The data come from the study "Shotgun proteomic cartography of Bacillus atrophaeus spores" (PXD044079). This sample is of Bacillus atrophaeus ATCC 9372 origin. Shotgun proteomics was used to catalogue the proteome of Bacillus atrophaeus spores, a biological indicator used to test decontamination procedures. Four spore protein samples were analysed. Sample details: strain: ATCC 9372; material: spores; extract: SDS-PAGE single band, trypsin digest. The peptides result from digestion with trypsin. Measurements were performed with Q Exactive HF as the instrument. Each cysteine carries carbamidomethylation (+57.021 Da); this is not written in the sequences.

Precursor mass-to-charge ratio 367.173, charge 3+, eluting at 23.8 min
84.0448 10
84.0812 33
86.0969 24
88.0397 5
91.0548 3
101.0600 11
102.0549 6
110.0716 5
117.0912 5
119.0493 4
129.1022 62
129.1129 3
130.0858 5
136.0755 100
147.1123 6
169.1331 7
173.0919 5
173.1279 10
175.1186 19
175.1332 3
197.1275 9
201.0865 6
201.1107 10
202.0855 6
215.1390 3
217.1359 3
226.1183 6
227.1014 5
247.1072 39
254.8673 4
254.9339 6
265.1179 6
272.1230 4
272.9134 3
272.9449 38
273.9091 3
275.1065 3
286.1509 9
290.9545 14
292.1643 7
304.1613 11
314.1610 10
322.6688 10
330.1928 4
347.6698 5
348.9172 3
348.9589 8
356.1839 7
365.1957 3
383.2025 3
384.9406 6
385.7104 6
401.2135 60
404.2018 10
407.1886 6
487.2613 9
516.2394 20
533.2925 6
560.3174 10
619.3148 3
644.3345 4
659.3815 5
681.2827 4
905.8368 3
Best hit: EYYKDPER
Confidence: high
Competing matches: -
Modifications: none
Theoretical neutral mass: 1098.4982 Da
Observed mass: 1098.497 Da
Residues whose order the peaks leave open: E1-Y2
Interpreted peaks: 84.0448 -> imm E-H2O; 84.0812 -> imm K-NH3; 88.0397 -> imm D; 102.0549 -> a1+; 129.1129 -> imm R; 136.0755 -> imm Y; 175.1186 -> y1+; 201.1107 -> y3++; 265.1179 -> a2+; 286.1509 -> y2-H2O+; 304.1613 -> y2+; 314.1610 -> y5-NH3++; 322.6688 -> y5++; 383.2025 -> y3-H2O+; 401.2135 -> y3+; 404.2018 -> y6++; 407.1886 -> internal YKD; 516.2394 -> y4+; 644.3345 -> y5+; 681.2827 -> b5-H2O+